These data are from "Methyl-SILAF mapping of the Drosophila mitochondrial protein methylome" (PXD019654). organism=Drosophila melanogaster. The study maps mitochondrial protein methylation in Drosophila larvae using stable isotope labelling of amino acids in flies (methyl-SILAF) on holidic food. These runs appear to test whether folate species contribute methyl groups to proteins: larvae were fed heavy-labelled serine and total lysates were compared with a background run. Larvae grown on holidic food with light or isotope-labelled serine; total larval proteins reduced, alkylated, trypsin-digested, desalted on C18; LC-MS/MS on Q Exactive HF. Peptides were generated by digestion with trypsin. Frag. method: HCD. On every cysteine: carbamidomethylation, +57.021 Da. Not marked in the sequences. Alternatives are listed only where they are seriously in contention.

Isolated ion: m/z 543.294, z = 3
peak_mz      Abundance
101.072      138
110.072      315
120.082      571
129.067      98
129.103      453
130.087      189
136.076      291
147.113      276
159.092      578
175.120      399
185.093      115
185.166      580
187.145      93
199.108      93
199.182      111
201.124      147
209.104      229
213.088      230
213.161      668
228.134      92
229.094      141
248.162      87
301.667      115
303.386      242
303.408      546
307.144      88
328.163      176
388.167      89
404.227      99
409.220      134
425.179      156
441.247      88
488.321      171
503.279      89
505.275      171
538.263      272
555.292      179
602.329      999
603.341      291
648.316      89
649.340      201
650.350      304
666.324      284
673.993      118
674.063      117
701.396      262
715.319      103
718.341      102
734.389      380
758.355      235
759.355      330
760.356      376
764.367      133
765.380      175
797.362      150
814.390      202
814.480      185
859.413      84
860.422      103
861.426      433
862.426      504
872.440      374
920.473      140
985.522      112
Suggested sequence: NNVLCNVIVPTAASR, probability 99%
PTMs: only the fixed ones; Elemental formula: C68H118N22O22S; Calculated monoisotopic mass: 1626.8512 Da; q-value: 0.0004; Source protein: Peroxisomal multifunctional enzyme type 2 (Mfe2, Q9VXJ0); Position in protein: 188-202; Neutral mass: 1626.860 Da; Stretches of unproven order: C5-N6, A12-S14
Identified fragments: y1 at 175.120 | b2 at 229.094 | y6++ at 301.667 | b3 at 328.163 | internal LCN at 388.167 | y4 at 404.227 | b4 at 441.247 | y5 at 505.275 | y6 at 602.329 | y7 at 701.396 | b6 at 715.319 | b7-NH3 at 797.362 | b7 at 814.390 | y8 at 814.480